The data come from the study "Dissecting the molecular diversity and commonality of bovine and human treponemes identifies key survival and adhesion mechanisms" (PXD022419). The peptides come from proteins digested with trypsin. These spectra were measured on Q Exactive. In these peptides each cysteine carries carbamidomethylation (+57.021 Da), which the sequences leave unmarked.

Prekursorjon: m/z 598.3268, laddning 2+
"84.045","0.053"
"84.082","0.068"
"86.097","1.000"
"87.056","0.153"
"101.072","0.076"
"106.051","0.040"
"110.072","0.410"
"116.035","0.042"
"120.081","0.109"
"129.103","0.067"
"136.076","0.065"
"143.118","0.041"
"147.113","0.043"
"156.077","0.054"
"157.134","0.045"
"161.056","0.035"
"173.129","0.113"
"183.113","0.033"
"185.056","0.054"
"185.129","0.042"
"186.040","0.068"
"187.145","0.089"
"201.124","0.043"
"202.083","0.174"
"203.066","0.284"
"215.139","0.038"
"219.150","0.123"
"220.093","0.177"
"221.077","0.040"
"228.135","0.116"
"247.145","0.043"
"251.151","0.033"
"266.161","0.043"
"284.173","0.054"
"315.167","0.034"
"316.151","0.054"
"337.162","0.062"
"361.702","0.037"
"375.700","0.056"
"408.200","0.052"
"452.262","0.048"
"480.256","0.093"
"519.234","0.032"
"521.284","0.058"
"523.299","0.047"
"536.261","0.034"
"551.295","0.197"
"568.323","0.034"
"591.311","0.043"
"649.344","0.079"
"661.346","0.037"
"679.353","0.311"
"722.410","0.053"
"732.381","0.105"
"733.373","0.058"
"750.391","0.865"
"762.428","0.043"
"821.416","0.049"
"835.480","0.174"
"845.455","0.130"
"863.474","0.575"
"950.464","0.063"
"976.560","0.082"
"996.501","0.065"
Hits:
  TLQHAQALLNS: high
Modifications: none | Precursor error: +2.8 ppm | Intensity explained: 74% | Bond coverage: 8 of 10 | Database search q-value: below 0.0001
Matched peaks:
"84.045","0.053" (imm Q-NH3)
"84.082","0.068" (n/a)
"86.097","1.000" (imm L/I)
"87.056","0.153" (imm N)
"101.072","0.076" (imm Q)
"106.051","0.040" (y1)
"110.072","0.410" (imm H)
"116.035","0.042" (n/a)
"120.081","0.109" (n/a)
"129.103","0.067" (n/a)
"136.076","0.065" (n/a)
"143.118","0.041" (n/a)
"147.113","0.043" (n/a)
"156.077","0.054" (n/a)
"157.134","0.045" (int. AL-CO)
"161.056","0.035" (n/a)
"173.129","0.113" (n/a)
"183.113","0.033" (n/a)
"185.056","0.054" (n/a)
"185.129","0.042" (int. AL)
"186.040","0.068" (n/a)
"187.145","0.089" (a2)
"201.124","0.043" (n/a)
"202.083","0.174" (y2-H2O)
"203.066","0.284" (y2-NH3)
"215.139","0.038" (b2)
"219.150","0.123" (n/a)
"220.093","0.177" (y2)
"221.077","0.040" (n/a)
"228.135","0.116" (int. LN)
"247.145","0.043" (n/a)
"251.151","0.033" (n/a)
"266.161","0.043" (n/a)
"284.173","0.054" (n/a)
"315.167","0.034" (y3-H2O)
"316.151","0.054" (y3-NH3)
"337.162","0.062" (int. QHA)
"361.702","0.037" (n/a)
"375.700","0.056" (b7++)
"408.200","0.052" (int. HAQA)
"452.262","0.048" (a4)
"480.256","0.093" (b4)
"519.234","0.032" (n/a)
"521.284","0.058" (n/a)
"523.299","0.047" (a5)
"536.261","0.034" (n/a)
"551.295","0.197" (b5)
"568.323","0.034" (n/a)
"591.311","0.043" (n/a)
"649.344","0.079" (n/a)
"661.346","0.037" (b6-H2O)
"679.353","0.311" (b6)
"722.410","0.053" (n/a)
"732.381","0.105" (b7-H2O)
"733.373","0.058" (n/a)
"750.391","0.865" (b7)
"762.428","0.043" (n/a)
"821.416","0.049" (n/a)
"835.480","0.174" (a8)
"845.455","0.130" (n/a)
"863.474","0.575" (b8)
"950.464","0.063" (n/a)
"976.560","0.082" (b9)
"996.501","0.065" (n/a)